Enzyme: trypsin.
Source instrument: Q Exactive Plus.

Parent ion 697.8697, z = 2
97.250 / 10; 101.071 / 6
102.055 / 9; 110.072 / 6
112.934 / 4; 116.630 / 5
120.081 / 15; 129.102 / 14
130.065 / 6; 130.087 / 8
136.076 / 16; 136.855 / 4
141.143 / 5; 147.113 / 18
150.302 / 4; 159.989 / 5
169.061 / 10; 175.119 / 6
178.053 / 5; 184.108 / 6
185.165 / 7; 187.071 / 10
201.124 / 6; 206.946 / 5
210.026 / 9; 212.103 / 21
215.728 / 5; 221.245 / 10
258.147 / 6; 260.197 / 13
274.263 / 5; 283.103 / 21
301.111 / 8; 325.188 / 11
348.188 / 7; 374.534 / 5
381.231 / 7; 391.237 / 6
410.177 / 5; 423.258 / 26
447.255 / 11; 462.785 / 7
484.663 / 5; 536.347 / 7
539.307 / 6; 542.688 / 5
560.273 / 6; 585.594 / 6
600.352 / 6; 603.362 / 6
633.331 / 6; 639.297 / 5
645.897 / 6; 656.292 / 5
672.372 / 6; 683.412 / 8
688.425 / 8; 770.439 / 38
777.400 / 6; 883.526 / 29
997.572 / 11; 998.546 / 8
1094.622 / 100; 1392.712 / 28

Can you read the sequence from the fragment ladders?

The precursor is at m/z 697.8697, its charge is 2+, and its neutral mass is 1393.725 Da.

y-ion ladder, read starting at the C-terminus, from H2O plus a proton (19.018):
y1 147.113: +128.095 = K
y2 260.197: +113.084 = L/I
y3 423.258: +163.061 = Y
y4 536.347: +113.089 = L/I
y5 683.412: +147.065 = F
y6 770.439: +87.027 = S
y7 883.526: +113.087 = L/I
y8 997.572: +114.046 = N
y9 1094.622: +97.050 = P
Going from the last y ion to the whole peptide (MH+): 300.11 = tentatively H + Y, or N + W, order unknown

Reading from the N-terminal end, the b series starts at a proton (1.007):
b? 187.071: +186.064 = tentatively W, or A + D, or E + G, order unknown
b? 301.111: +114.040 = N

That gives [186.064]NPNLSFLYLK; these steps do not settle the rest. Any L could be I.

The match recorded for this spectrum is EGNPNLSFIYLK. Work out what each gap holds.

- EG: calculated 186.064, observed 186.064
Peptide mass: 1393.724 Da (calculated).

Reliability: 99%
Annotation:
- a1, 102.055
- imm F, 120.081
- y1-H2O, 129.102
- y1-NH3, 130.087
- imm Y, 136.076
- y1, 147.113
- b2-H2O, 169.061
- internal-NP-CO, 184.108
- b2, 187.071
- internal-LS, 201.124
- internal-NP, 212.103
- y2, 260.197
- b3-H2O, 283.103
- b3, 301.111
- internal-PNL, 325.188
- y3, 423.258
- y4, 536.347
- y9-NH3++, 539.307
- internal-PNLSFI, 672.372
- y5, 683.412
- y6, 770.439
- y7, 883.526
- y8, 997.572
- y9, 1094.622